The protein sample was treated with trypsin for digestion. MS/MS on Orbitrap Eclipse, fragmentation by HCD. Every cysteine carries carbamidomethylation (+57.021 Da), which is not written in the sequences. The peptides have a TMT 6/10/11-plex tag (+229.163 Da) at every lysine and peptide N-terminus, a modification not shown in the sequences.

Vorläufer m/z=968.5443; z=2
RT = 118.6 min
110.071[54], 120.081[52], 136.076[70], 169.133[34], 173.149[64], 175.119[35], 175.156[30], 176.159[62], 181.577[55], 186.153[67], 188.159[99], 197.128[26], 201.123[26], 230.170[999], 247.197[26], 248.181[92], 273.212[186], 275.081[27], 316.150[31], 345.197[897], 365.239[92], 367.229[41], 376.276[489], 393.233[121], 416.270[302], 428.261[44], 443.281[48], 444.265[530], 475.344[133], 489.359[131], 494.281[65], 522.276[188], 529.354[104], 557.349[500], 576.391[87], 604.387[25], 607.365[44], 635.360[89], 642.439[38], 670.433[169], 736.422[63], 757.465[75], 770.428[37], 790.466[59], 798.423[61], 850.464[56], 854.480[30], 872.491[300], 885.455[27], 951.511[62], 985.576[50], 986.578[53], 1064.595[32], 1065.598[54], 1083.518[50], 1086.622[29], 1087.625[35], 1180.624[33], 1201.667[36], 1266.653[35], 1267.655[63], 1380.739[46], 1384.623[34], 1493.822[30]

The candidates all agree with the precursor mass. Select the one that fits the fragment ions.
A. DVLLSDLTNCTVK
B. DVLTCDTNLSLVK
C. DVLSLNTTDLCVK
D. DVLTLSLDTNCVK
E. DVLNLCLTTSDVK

Answer: A

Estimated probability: 99%
Interpreted peaks: y1 376.276; y2 475.344; y3 576.391; y4 736.422; y5 850.464; y6 951.511; y7 1064.595; y9 1266.653; b1 345.197; b2 444.265; b3 557.349; b4 670.433; b5 757.465; b6 872.491; b7 985.576; b8 1086.622; b6-H2O 854.480; a2 416.270; a3 529.354; a4 642.439; int LS 201.123; int NC 275.081; int LSD 316.150; whole tag 230.170; b7 isotope 986.578; b8 isotope 1087.625